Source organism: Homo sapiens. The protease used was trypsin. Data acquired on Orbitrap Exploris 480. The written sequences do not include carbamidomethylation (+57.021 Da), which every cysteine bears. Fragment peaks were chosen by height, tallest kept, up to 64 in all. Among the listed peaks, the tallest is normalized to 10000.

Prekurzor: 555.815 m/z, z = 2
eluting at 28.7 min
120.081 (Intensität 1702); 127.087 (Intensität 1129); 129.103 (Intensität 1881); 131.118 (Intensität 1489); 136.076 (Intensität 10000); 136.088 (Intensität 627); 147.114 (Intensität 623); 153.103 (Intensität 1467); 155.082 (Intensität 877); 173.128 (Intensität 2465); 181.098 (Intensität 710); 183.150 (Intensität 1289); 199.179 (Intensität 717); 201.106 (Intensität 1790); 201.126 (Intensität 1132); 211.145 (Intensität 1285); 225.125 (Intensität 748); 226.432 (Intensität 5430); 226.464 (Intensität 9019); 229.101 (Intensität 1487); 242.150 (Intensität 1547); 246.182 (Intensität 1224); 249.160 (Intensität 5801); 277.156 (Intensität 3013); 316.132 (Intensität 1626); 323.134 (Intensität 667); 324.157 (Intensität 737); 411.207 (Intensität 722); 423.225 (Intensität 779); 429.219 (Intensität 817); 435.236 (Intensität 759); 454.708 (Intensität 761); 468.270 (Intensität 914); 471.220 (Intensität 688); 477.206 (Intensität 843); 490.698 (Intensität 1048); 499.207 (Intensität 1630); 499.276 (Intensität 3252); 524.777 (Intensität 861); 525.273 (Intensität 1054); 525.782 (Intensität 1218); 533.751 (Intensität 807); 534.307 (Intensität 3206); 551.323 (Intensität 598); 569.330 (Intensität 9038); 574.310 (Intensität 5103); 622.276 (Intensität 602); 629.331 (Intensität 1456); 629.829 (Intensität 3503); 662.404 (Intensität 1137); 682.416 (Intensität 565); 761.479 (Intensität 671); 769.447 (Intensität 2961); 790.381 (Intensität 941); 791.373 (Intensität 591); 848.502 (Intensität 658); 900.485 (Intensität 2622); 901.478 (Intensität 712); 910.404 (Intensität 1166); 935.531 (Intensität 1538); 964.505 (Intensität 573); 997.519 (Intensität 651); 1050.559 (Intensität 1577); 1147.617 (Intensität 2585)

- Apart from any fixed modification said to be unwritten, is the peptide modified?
  No, none to report.

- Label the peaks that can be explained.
  147.114 y1 +K | 246.182 y2 +V | 569.330 y5 +PPE | 682.416 y6 +I | 769.447 y7 +S | 900.485 y8 +M | 499.276 y9++ +P | 211.145 b2 +IP | 429.219 b4 +MS | 964.505 b9 | 129.103 y1-H2O | 551.323 y5-H2O | 411.207 b4-H2O | 183.150 a2 | 316.132 int(PMS) | 324.157 int(PPE) | 423.225 int(PPEV)

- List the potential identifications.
  IPMSIPPEVK (99%)

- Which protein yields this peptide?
  Alpha-1-antitrypsin (SERPINA1, P01009), residues 380 to 389.

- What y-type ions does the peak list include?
  y1, y2, y5, y6, y7, y8 and y9.

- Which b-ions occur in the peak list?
  b2, b4 and b9.

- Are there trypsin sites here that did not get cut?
  No.